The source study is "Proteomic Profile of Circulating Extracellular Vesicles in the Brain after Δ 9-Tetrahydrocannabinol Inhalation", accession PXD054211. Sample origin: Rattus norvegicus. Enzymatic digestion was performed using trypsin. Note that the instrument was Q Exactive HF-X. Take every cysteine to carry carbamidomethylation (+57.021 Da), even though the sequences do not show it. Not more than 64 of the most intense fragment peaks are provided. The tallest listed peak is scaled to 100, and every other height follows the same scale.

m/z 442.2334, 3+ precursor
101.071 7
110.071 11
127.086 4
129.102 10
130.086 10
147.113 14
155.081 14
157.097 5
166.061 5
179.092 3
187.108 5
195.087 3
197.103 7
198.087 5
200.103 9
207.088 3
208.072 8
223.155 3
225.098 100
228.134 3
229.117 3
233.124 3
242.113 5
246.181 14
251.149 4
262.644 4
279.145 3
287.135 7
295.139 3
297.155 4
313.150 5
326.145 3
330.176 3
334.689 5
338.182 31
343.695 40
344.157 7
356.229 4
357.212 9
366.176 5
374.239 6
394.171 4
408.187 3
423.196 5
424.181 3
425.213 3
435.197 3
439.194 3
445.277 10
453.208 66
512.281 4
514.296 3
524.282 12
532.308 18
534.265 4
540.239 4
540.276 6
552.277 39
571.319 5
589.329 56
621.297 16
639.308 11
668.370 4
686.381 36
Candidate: SHIDVSPGSAQVK (confidence 0.99)
Formula: C56H93N17O20 | Share of listed intensity explained: 89% | Backbone bonds with an ion: 11 of 12 | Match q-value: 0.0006 | Measured neutral mass: 1323.678 Da | Termini: one end was not made by the enzyme | Residues whose order the peaks leave open: S1-H2
Peak labels:
101.071 → imm Q
110.071 → imm H
127.086 → internal PG-CO
129.102 → y1-H2O
130.086 → y1-NH3
147.113 → y1
155.081 → internal PG
187.108 → internal VS
197.103 → a2
200.103 → internal AQ
207.088 → b2-H2O
223.155 → internal HI-CO
225.098 → b2
228.134 → internal QV
229.117 → internal ID
242.113 → internal SPG
246.181 → y2
251.149 → internal HI
287.135 → internal SAQ
313.150 → internal PGSA
334.689 → y7-H2O 2+
338.182 → b3
343.695 → y7 2+
344.157 → internal GSAQ
356.229 → y3-H2O
357.212 → y3-NH3
366.176 → internal HID
374.239 → y3
425.213 → a4
435.197 → b4-H2O
445.277 → y4
453.208 → b4
514.296 → y5-H2O
524.282 → a5
532.308 → y5
534.265 → b5-H2O
540.276 → internal PGSAQV
552.277 → b5
571.319 → y6-H2O
589.329 → y6
621.297 → b6-H2O
639.308 → b6
668.370 → y7-H2O
686.381 → y7